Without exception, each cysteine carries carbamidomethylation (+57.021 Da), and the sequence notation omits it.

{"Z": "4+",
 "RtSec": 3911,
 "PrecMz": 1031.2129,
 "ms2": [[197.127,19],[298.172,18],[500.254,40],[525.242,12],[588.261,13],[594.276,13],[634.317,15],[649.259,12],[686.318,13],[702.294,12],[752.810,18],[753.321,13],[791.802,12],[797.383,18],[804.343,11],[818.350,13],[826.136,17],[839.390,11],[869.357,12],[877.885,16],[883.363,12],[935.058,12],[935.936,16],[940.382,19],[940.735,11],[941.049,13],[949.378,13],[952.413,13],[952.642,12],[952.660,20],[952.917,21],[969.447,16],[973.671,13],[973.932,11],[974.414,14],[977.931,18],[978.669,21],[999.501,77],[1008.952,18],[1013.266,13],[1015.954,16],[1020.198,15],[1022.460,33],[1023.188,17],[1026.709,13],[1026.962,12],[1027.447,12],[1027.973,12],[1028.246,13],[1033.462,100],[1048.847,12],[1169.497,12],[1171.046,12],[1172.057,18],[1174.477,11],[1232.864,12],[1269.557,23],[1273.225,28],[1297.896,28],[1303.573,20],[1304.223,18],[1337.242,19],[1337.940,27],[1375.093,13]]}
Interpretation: LTTPGFSHSCSMSQNFDMFVSHYSSVSTPPCVHVYK
How sure: toss-up
Neutral mass: 4120.822 Da
Identified fragments: 999.501 (y(8)) | 500.254 (y(8)^2+) | 1269.557 (y(33)^3+) | 952.917 (y(33)^4+ M+2) | 952.660 (y(33)^4+ M+1) | 940.382 (b(17)-H2O^2+) | 197.127 (b(2)-H2O) | 752.810 (b(14)-NH3^2+) | 298.172 (b(3)-H2O) | 818.350 (b(15)^2+) | 1375.093 (b(24)^2+) | 952.413 (y(33)^4+) | 588.261 (b(11)^2+) | 949.378 (b(17)^2+) | 1026.709 (prec-H2O^4+) | 883.363 (b(16)-NH3^2+) | 1026.962 (prec-NH3^4+)

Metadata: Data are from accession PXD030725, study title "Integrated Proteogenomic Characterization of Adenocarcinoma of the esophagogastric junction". Taxon: Homo sapiens. Experimental condition: material: esophagogastric junction tissue. Digest: trypsin. The instrument used was autoflex.